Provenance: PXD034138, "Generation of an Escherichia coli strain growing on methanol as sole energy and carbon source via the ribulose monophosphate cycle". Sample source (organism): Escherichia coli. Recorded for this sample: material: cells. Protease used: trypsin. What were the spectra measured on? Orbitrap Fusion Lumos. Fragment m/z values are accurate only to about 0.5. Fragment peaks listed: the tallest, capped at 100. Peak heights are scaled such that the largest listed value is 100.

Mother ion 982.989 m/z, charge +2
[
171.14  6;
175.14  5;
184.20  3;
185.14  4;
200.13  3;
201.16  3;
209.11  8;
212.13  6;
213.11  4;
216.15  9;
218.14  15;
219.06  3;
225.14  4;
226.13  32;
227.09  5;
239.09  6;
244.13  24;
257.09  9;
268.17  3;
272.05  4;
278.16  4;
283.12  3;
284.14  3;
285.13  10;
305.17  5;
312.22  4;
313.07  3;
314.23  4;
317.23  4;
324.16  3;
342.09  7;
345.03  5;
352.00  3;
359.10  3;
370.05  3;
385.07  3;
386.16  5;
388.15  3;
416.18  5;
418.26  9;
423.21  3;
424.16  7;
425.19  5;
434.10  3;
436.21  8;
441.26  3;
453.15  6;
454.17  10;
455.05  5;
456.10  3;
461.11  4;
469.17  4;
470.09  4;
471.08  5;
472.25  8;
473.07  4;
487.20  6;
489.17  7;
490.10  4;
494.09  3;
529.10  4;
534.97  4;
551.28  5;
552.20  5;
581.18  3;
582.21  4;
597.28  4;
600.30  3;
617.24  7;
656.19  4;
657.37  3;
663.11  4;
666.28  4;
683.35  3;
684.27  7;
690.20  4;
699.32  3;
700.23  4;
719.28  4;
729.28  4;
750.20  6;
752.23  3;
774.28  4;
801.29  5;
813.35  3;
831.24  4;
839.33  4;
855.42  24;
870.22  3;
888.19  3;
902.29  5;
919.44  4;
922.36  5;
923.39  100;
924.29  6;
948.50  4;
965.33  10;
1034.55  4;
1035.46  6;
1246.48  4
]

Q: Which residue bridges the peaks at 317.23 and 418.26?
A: Spacing 101.03 -> threonine (T), residue mass 101.05.

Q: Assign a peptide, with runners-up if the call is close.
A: (+42.01)-VDKSQETTHFGFQTVAK 0.99

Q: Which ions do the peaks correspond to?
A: 200.13 is y(2)-18, 201.16 is y(2)-17, 218.14 is y(2), 239.09 is b(2)-18, 257.09 is b(2), 317.23 is y(3), 418.26 is y(4), 454.17 is b(4)-18, 472.25 is b(4), 582.21 is b(5)-18, 600.30 is b(5), 729.28 is b(6), 813.35 is b(7)-17, 855.42 is y(15)(2+), 1034.55 is y(9)

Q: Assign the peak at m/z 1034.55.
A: At m/z 1034.55 the ion is y(9), which denotes the last 9 residues (HFGFQTVAK), charge 1+.